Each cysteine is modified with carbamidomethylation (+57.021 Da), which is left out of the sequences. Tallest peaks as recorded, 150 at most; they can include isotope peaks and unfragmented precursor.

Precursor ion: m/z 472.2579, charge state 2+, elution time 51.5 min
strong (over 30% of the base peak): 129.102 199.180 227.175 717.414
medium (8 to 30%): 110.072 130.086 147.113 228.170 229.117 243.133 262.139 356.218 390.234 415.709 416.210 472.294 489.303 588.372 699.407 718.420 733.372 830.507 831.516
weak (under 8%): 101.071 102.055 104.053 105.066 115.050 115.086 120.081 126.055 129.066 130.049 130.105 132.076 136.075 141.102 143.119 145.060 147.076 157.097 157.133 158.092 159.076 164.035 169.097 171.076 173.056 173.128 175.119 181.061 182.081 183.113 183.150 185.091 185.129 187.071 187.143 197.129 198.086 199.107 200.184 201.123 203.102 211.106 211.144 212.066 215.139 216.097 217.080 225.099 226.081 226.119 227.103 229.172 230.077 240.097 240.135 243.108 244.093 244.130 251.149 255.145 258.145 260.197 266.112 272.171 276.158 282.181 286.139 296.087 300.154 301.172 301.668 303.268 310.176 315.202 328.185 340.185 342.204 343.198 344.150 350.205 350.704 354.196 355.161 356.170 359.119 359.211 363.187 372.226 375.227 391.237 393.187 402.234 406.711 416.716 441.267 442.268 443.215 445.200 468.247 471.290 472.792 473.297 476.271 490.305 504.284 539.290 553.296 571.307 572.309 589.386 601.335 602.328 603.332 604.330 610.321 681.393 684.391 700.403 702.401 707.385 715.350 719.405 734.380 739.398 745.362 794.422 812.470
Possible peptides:
1. LPEQLSEK - 0.90
Modified residues: none | Molecular formula: C41H70N10O15 | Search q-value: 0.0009 | From protein: Brefeldin A-inhibited guanine nucleotide-exchange protein 2 (ARFGEF2, Q9Y6D5) | Precursor neutral mass: 942.501 Da | Order not shown by the fragments: L1-P2
What each peak is: 147.113 y1, 276.158 y2, 363.187 y3, 476.271 y4, 604.330 y5, 733.372 y6, 211.144 b2, 340.185 b3, 468.247 b4, 129.102 y1-H2O, 130.086 y1-NH3, 258.145 y2-H2O, 406.711 y7-H2O(2+), 183.150 a2, 101.071 imm(Q), 102.055 imm(E), 130.105 y1-H2O iso1, 734.380 y6 iso1
Probable second peptide in the scan: ILEVVKDK [z=2] - 227.175 b2, 262.139 y2, 356.218 b3, 390.234 y3, 489.303 y4, 588.372 y5, 717.414 y6

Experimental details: Organism(s): Homo sapiens. Sample details: material: brain tissue; clinical group: control. Proteolysis: trypsin. The spectra come from Q Exactive HF, and fragmentation was by HCD.